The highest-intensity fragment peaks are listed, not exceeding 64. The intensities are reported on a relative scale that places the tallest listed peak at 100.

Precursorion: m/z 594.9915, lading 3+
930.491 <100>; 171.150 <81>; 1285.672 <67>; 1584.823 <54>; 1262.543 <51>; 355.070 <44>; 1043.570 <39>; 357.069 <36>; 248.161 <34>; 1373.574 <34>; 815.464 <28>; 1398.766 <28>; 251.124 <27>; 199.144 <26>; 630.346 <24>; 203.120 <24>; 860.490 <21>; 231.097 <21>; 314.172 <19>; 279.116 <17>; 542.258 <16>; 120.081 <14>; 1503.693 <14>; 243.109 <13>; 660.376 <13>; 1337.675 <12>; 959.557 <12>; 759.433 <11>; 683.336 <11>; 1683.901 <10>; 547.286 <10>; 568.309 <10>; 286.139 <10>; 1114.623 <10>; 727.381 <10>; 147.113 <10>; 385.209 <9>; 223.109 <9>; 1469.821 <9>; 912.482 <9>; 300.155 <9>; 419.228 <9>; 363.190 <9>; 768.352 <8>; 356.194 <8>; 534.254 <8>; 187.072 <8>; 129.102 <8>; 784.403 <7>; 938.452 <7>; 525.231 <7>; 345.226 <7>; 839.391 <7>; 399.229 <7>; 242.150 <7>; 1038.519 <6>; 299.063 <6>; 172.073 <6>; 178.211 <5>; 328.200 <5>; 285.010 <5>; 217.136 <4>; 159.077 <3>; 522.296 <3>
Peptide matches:
1) VVDALGNAIDGKGPIDTK (0.99)
Modified residues: none
Molecular formula: C77H131N21O27
Mass error: +0.2 ppm
Matched intensity: 58%
Fragment ions: 129.102 is y1-H2O+ | 147.113 is y1+ | 159.077 is int. DA-CO | 171.150 is a2+ | 172.073 is int. GN | 187.072 is int. DA | 199.144 is b2+ | 242.150 is int. ALG | 243.109 is int. GNA | 248.161 is y2+ | 286.139 is int. VDA | 300.155 is int. DAL | 314.172 is b3+ | 356.194 is int. ALGN | 363.190 is y3+ | 385.209 is b4+ | 399.229 is y8-H2O++ | 522.296 is y10++ | 568.309 is b12-H2O++ | 630.346 is y6+ | 784.403 is y16-NH3++ | 815.464 is y8+ | 912.482 is y9-H2O+ | 930.491 is y9+ | 1043.570 is y10+ | 1114.623 is y11+ | 1285.672 is y13+ | 1398.766 is y14+ | 1469.821 is y15+ | 1584.823 is y16+ | 1683.901 is y17+

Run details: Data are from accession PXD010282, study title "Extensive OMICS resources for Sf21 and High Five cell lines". Species in the dataset: Spodoptera frugiperda and Trichoplusia ni. Sample details: strain: High Five; material: cells; extract: tryptic peptides, high pH reversed-phase prefractionated; method: MaxQuant Andromeda peak list, HCD FTMS. Proteolysis: trypsin. Processing: isotope clusters collapsed and converted to charge 1; other peaks left as measured.